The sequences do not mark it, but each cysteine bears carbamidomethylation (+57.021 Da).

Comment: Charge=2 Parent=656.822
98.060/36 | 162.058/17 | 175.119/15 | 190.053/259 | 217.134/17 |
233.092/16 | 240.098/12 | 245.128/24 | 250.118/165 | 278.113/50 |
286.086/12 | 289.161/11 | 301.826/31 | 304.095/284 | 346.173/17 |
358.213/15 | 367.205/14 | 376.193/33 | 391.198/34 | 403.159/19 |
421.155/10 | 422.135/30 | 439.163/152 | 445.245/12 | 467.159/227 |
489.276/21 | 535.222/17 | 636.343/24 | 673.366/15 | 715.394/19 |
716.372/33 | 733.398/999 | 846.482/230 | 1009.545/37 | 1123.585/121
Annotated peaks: 175.119 y1 +R, 289.161 y3 +GG, 376.193 y4 +S, 489.276 y5 +L, 636.343 y6 +F, 733.398 y7 +P, 367.205 y7(2+), 846.482 y8 +I, 1009.545 y9 +Y, 1123.585 y10 +N, 190.053 b1 +[+42.0106]-M[+15.9949], 304.095 b2 +N, 467.159 b3 +Y, 715.394 y7-H2O, 716.372 y7-NH3, 240.098 b2-CH4SO, 286.086 b2-H2O, 403.159 b3-CH4SO, 162.058 a1, 439.163 a3, 217.134 internal PF-CO, 245.128 internal PF, 250.118 internal NY-CO, 278.113 internal NY, 358.213 internal IPF, 391.198 internal NYI, 445.245 internal PFLS
Candidate peptides:
#1 [+42.0106]-M[+15.9949]NYIPFLSGGR (confidence 0.99)
Mods: acetylation on the N-terminus and oxidation on M1; Matched intensity: 94%; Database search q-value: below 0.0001; Protein: Uncharacterized protein (SMACR_07498, A0A8S8ZW88); Location: 1-11

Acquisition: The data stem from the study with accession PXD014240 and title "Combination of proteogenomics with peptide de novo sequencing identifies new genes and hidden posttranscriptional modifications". The sample under study is from Sordaria macrospora. Conditions of this sample: strain: R19027 (wild type); genotype: wild type; genome: PRJNA391581; material: mycelium; time: 7 days; medium: BMM liquid medium; method: trypsin digestion, pH 8. The protease used was trypsin.